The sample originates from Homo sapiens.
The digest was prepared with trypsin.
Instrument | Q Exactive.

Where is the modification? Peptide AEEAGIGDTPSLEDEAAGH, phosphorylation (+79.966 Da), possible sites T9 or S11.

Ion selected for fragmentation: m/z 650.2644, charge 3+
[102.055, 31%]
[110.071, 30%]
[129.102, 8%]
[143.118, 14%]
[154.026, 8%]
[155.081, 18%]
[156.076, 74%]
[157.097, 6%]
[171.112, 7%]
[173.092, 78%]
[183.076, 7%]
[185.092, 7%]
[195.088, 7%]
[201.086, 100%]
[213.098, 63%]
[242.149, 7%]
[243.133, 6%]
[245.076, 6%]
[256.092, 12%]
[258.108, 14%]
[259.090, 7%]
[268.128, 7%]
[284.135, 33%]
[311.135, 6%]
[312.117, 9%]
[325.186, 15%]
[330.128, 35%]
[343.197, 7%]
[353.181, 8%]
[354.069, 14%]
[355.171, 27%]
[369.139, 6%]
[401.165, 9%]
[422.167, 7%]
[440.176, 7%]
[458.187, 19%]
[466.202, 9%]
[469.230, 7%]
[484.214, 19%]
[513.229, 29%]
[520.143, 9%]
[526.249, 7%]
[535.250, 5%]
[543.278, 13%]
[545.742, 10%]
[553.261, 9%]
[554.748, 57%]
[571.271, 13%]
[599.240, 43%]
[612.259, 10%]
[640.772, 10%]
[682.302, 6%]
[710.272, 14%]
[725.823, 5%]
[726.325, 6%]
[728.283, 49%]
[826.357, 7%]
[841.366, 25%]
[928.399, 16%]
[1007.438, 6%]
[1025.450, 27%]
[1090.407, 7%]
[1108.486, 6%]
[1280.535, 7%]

A modification at T9 accounts for y10²⁺ at 513.229, y9 at 928.399 and y10 at 1025.450, whereas one at S11 does not. Result: site T9, AEEAGIGDT(+79.97)PSLEDEAAGH.

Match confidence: 99%
Explained peaks: immonium E at 102.055, immonium H at 110.071, int(GI-CO) at 143.118, y1 at 156.076, int(PS-CO) at 157.097, int(GI) at 171.112, a2 at 173.092, b2-H2O at 183.076, int(PS) at 185.092, y2-H2O at 195.088, b2 at 201.086, y2 at 213.098, int(AGI) at 242.149, int(LE) at 243.133, int(ED) at 245.076, int(EAG) at 258.108, int(EE) at 259.090, y3 at 284.135, b3-H2O at 312.117, b3 at 330.128, int(GDT(+79.97)) at 354.069, y4 at 355.171, b4 at 401.165, b5-H2O at 440.176, b5 at 458.187, y5-H2O at 466.202, y5 at 484.214, y10²⁺ at 513.229, a6 at 543.278, b6-H2O at 553.261, y11-H3PO4²⁺ at 554.748, b6 at 571.271, y6 at 599.240, y12-H3PO4²⁺ at 612.259, y13-H3PO4²⁺ at 640.772, y7-H2O at 710.272, y15-H3PO4²⁺ at 725.823, y15-H3PO4²⁺ iso1 at 726.325, y7 at 728.283, b9-H3PO4 at 826.357, y8 at 841.366, y9 at 928.399, y10-H2O at 1007.438, y10 at 1025.450, b11-H2O at 1090.407, y11-H3PO4 at 1108.486, y13-H3PO4 at 1280.535